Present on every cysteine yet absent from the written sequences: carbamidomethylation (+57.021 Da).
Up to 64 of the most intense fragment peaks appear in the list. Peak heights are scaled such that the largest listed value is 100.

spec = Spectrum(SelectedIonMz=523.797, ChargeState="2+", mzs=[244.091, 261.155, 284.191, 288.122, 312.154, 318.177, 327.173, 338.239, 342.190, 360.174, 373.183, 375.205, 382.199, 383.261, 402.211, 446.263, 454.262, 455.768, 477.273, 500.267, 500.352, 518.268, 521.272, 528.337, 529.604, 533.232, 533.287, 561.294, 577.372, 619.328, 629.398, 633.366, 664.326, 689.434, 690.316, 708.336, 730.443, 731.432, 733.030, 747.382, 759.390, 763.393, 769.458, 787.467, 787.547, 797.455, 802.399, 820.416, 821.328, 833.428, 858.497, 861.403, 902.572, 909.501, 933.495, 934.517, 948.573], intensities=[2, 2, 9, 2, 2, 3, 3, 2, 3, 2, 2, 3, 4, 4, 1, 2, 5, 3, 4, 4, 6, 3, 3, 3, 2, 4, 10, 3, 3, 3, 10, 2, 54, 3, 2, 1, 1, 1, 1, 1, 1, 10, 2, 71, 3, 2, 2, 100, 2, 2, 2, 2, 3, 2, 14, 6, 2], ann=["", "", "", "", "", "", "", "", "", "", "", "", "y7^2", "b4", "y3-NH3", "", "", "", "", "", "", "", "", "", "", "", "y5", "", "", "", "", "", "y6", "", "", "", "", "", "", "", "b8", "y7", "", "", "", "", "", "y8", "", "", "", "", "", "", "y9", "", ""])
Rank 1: ILGVMGGMLR
Probability correct: 99%
Modified residues: none
Monoisotopic mass: 1045.5776 Da
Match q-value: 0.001
Source protein: Isoform 3 of Rho guanine nucleotide exchange factor 25 (ARHGEF25, Q86VW2-3)
Residues: 15-24
Neutral mass: 1045.579 Da

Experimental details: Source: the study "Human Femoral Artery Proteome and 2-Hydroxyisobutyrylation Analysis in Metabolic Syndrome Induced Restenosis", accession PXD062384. The origin of the sample is Homo sapiens. Enzyme used for proteolysis: trypsin. Data were collected on timsTOF Pro. The peak lists were processed by MaxQuant, which moves fragments of known charge to their 1+ m/z.